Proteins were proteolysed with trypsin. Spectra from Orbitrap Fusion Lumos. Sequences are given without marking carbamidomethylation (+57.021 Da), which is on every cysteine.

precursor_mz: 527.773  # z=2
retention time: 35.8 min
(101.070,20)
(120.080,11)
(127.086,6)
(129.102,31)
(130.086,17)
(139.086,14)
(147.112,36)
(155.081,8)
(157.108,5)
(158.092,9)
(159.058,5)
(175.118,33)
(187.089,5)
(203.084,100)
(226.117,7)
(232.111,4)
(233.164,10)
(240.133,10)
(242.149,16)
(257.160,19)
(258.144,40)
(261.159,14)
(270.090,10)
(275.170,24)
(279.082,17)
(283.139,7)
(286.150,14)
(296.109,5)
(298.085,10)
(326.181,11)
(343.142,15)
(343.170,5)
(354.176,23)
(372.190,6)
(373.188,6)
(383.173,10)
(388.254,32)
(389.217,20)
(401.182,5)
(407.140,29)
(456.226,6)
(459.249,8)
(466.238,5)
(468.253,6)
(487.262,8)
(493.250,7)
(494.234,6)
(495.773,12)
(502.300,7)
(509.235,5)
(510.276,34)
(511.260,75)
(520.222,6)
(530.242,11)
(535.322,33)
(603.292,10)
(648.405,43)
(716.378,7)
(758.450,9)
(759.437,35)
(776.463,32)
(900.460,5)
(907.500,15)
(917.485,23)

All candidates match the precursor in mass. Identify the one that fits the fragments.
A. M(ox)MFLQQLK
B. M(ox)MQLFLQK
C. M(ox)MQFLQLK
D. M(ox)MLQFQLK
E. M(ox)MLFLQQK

It is B, M(ox)MQLFLQK. Matched b and y ions: 5 for A, 10 for B, 7 for C, 7 for D and 5 for E.

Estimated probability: 0.95
Matched peaks:
101.070  Q immonium
120.080  F immonium
129.102  y1-H2O
130.086  y1-NH3
147.112  y1
257.160  y2-H2O
258.144  y2-NH3
275.170  y2
279.082  b2
343.142  b3-CH4SO
373.188  internal MQL
388.254  y3
389.217  internal QLF
407.140  b3
456.226  b4-CH4SO
495.773  prec-CH4SO++
502.300  internal QLFL
520.222  b4
535.322  y4
603.292  b5-CH4SO
648.405  y5
716.378  b6-CH4SO
759.437  y6-NH3
776.463  y6
907.500  y7